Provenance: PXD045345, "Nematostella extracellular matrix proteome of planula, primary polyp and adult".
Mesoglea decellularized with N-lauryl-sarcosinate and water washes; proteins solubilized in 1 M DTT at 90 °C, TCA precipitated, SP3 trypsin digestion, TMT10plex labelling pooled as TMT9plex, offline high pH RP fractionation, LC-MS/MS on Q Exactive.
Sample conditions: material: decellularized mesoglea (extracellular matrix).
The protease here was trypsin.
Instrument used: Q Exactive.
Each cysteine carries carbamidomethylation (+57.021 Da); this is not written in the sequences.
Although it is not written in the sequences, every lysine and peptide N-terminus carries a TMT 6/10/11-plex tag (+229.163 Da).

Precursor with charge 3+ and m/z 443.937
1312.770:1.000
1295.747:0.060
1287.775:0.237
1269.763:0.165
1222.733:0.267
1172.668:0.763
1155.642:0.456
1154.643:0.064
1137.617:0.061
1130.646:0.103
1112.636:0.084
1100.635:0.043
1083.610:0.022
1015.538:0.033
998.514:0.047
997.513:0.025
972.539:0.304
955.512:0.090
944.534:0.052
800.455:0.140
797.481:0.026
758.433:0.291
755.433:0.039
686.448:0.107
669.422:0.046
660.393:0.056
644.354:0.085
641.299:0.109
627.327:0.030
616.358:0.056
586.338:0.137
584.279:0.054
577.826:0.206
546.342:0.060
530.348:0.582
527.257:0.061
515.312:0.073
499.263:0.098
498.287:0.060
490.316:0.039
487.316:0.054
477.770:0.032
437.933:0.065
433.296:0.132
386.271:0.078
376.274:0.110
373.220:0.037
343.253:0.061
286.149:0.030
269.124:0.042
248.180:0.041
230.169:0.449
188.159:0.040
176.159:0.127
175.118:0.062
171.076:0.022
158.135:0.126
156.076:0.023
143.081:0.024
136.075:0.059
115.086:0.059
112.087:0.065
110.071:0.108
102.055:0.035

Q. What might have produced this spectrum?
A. REERPGK
P(correct): 99%

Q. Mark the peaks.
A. 102.055 imm E; 112.087 imm R-NH3; 230.169 intact tag; 376.274 y1; 386.271 b1; 433.296 y2; 437.933 parent-H2O+++; 477.770 b6++; 487.316 a2; 498.287 b2-NH3; 515.312 b2; 530.348 y3; 616.358 a3; 627.327 b3-NH3; 644.354 b3; 669.422 y4-NH3; 686.448 y4; 797.481 y5-H2O; 800.455 b4; 944.534 y6